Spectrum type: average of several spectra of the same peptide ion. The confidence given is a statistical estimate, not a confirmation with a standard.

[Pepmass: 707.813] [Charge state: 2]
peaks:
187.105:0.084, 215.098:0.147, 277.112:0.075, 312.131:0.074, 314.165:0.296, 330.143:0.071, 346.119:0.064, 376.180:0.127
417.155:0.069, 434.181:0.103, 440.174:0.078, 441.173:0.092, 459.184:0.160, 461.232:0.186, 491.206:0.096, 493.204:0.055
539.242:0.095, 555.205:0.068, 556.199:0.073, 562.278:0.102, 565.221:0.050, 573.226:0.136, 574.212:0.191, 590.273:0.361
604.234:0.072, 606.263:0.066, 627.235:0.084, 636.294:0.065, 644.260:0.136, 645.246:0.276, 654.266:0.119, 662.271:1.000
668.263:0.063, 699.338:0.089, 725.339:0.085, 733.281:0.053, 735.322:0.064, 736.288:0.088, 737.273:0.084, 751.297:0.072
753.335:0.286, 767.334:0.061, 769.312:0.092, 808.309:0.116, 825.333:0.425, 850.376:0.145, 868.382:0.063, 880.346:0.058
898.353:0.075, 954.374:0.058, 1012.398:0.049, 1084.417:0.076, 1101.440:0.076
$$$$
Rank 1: DVVFEYPMTENA, 99%
Bond coverage: 7 of 11
Identified fragments: 434.181 (y4) | 565.221 (y5) | 662.271 (y6) | 825.333 (y7) | 954.374 (y8) | 1101.440 (y9) | 215.098 (b2) | 314.165 (b3) | 461.232 (b4) | 590.273 (b5) | 753.335 (b6) | 417.155 (y4-NH3) | 644.260 (y6-H2O) | 645.246 (y6-NH3) | 808.309 (y7-NH3) | 1084.417 (y9-NH3) | 735.322 (b6-H2O) | 187.105 (a2) | 562.278 (a5) | 725.339 (a6) | 277.112 (internal FE) | 312.131 (internal PMT-H2O) | 330.143 (internal PMT) | 376.180 (internal VFE) | 440.174 (internal FEY) | 459.184 (internal PMTE) | 493.204 (internal YPMT) | 539.242 (internal VFEY) | 573.226 (internal PMTEN)

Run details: The sample material stems from Zea mays. Fragmentation by CID.